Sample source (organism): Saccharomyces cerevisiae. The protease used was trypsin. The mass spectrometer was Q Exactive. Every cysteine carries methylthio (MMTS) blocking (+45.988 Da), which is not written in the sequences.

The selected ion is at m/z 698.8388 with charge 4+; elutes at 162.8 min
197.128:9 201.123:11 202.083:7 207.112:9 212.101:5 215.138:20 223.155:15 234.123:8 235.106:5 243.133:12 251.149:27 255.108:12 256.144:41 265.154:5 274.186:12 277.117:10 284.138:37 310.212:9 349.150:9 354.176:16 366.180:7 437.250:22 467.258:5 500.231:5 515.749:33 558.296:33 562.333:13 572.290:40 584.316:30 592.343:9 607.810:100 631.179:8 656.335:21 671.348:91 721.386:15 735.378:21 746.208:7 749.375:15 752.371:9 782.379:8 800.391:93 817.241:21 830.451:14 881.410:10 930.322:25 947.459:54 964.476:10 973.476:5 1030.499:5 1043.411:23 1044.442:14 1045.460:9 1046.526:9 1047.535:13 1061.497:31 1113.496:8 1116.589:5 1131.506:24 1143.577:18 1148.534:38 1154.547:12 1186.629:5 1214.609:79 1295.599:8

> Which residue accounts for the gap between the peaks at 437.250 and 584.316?
The spacing of 147.066 matches phenylalanine (F), whose residue mass is 147.068.

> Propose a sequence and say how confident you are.
HLDLLEHDGLAPWFSNFESFYVR - confident

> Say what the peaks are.
m/z 274.186: y2
m/z 437.250: y3
m/z 584.316: y4
m/z 671.348: y5
m/z 800.391: y6
m/z 947.459: y7
m/z 1061.497: y8
m/z 1148.534: y9
m/z 1295.599: y10
m/z 251.149: b2
m/z 366.180: b3
m/z 592.343: b5
m/z 721.386: b6
m/z 973.476: b8
m/z 1030.499: b9
m/z 515.749: b9²⁺
m/z 1143.577: b10
m/z 572.290: b10²⁺
m/z 1214.609: b11
m/z 607.810: b11²⁺
m/z 656.335: b12²⁺
m/z 749.375: b13²⁺
m/z 782.379: y6-H2O
m/z 1131.506: y9-NH3
m/z 223.155: a2
m/z 202.083: internal-SN
m/z 207.112: internal-FS-CO
m/z 215.138: internal-LE-CO
m/z 235.106: internal-FS
m/z 243.133: internal-LE
m/z 256.144: internal-PW-CO
m/z 277.117: internal-FE
m/z 284.138: internal-PW
m/z 349.150: internal-FSN

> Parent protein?
Serine palmitoyltransferase 2 (LCB2, P40970), residues 90 to 112.

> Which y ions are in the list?
y2, y3, y4, y5, y6, y7, y8, y9 and y10.